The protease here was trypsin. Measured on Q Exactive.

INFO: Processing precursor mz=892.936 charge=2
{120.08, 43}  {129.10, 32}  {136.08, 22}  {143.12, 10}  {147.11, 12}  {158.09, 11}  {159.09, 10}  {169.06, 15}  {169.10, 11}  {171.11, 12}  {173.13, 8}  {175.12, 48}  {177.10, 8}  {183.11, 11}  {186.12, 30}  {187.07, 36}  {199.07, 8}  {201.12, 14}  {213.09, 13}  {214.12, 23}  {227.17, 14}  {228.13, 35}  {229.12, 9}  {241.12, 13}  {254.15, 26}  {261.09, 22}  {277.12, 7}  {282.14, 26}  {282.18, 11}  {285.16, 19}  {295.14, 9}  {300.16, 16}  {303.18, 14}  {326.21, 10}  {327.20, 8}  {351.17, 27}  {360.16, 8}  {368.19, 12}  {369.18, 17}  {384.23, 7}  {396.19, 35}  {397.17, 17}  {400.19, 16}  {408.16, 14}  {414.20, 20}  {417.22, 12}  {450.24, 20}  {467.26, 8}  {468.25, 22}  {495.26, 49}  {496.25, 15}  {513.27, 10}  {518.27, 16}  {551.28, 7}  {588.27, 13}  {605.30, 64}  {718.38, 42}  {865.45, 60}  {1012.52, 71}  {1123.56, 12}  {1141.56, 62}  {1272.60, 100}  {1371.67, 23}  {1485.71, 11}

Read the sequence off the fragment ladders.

For the precursor at m/z 892.936 in charge state 2+, the neutral mass is 1783.857 Da.

y series from the C-terminal end, starting value H2O + H+ (19.018):
y1 175.12: +156.10 = R
y? 303.18: +128.06 = maybe Q, or A + G; order not shown
y? 417.22: +114.04 = N
y? 518.27: +101.05 = T
y? 605.30: +87.03 = S
y? 718.38: +113.08 = L/I
y? 865.45: +147.07 = F
y? 1012.52: +147.07 = F
y? 1141.56: +129.04 = E
y? 1272.60: +131.04 = M
y? 1371.67: +99.07 = V
y? 1485.71: +114.04 = N
Taking the last y ion from MH+ leaves 299.15 = maybe L/I + W; order not shown

The b-ion series, read from the N-terminus, with a start of 1.007 (one proton):
b? 187.07: +186.06 = maybe W, or A + D, or E + G; order not shown
b? 300.16: +113.09 = L/I
b? 414.20: +114.04 = N
b? 513.27: +99.07 = V

The steps fix {186.06}LNVMEFFLSTN{128.06}R, where a mass stands for residues that they leave open. L stands for leucine or isoleucine, which have the same mass.

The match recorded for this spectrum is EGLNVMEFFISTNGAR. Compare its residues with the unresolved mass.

EG weighs 186.064, for the gap of 186.06.
GA weighs 128.059, for the gap of 128.06.
The peptide's calculated mass is 1783.856 Da.

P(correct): 0.99
Fragment ions: 120.08 (imm. F) | 143.12 (internal GL-CO) | 158.09 (y1-NH3) | 169.06 (b2-H2O) | 171.11 (internal GL) | 173.13 (internal IS-CO) | 175.12 (y1) | 183.11 (internal IS-H2O) | 186.12 (internal NV-CO) | 187.07 (b2) | 201.12 (internal IS) | 214.12 (internal NV) | 228.13 (internal LN) | 261.09 (internal ME) | 277.12 (internal EF) | 282.14 (b3-H2O) | 285.16 (internal GLN) | 295.14 (internal FF) | 300.16 (b3) | 303.18 (y3) | 327.20 (internal LNV) | 360.16 (internal VME) | 384.23 (internal GLNV) | 396.19 (b4-H2O) | 397.17 (b4-NH3) | 400.19 (y4-NH3) | 408.16 (internal MEF) | 414.20 (b4) | 417.22 (y4) | 495.26 (b5-H2O) | 513.27 (b5) | 518.27 (y5) | 588.27 (y6-NH3) | 605.30 (y6) | 718.38 (y7) | 865.45 (y8) | 1012.52 (y9) | 1123.56 (y10-H2O) | 1141.56 (y10) | 1272.60 (y11) | 1371.67 (y12) | 1485.71 (y13)